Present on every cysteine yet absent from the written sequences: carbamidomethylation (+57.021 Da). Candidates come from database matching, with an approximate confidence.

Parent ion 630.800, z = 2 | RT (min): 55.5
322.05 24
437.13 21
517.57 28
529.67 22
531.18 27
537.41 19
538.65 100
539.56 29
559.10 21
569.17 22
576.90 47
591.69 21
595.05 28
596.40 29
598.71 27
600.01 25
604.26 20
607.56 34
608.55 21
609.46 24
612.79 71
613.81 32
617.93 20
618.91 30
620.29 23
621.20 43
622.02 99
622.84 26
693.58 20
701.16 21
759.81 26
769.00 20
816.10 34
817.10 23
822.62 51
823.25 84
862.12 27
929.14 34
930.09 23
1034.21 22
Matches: {"ALM(ox)LDTYDFR": "confident, 99%"}
PTMs: oxidation on M3
Chemical formula: C56H85N13O18S
Calculated monoisotopic mass: 1259.5856 Da
Explained intensity: 33%
Bond coverage: 8 of 9
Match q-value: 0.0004
Observed mass: 1259.585 Da
Order not shown by the fragments: F9-R10
Explained peaks:
322.05 24 y2+
437.13 21 y3+
517.57 28 ?
529.67 22 ?
531.18 27 ?
537.41 19 ?
538.65 100 y8++
539.56 29 ?
559.10 21 ?
569.17 22 ?
576.90 47 ?
591.69 21 ?
595.05 28 y9++
596.40 29 ?
598.71 27 ?
600.01 25 y4+
604.26 20 ?
607.56 34 ?
608.55 21 ?
609.46 24 ?
612.79 71 ?
613.81 32 ?
617.93 20 ?
618.91 30 ?
620.29 23 ?
621.20 43 ?
622.02 99 prec-H2O++
622.84 26 ?
693.58 20 ?
701.16 21 y5+
759.81 26 ?
769.00 20 ?
816.10 34 y6+
817.10 23 y6+ isotope
822.62 51 ?
823.25 84 ?
862.12 27 ?
929.14 34 y7+
930.09 23 y7+ isotope
1034.21 22 ?

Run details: Proteolysis: trypsin. Fragmentation used: CID. Fragment tolerance: 0.5 m/z.